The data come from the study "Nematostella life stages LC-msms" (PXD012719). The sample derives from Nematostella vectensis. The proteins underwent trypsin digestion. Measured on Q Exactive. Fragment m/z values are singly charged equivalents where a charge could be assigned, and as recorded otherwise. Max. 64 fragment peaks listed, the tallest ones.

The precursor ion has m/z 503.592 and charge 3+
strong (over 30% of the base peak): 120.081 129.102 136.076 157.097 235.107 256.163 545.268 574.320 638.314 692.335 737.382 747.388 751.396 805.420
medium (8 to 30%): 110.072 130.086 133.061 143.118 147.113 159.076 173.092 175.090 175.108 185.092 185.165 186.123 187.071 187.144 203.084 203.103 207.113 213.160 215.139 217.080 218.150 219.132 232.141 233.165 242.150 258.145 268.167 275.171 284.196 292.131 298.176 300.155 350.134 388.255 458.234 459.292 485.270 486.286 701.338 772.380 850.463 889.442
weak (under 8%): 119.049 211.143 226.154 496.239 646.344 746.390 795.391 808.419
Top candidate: GKEGITDAYDAIQK
Assignment confidence: high
Modified residues: none | Theoretical neutral mass: 1507.7518 Da | Order not shown by the fragments: G1-K2, E3-I5, T6-D7
Explained peaks: 129.102 (y1-H2O), 130.086 (y1-NH3), 136.076 (immonium Y), 147.113 (y1), 186.123 (b2), 258.145 (y2-NH3), 275.171 (y2), 300.155 (int(EGI)), 350.134 (int(DAY)), 388.255 (y3), 459.292 (y4), 485.270 (b5), 574.320 (y5), 701.338 (b7), 737.382 (y6), 772.380 (b8), 808.419 (y7)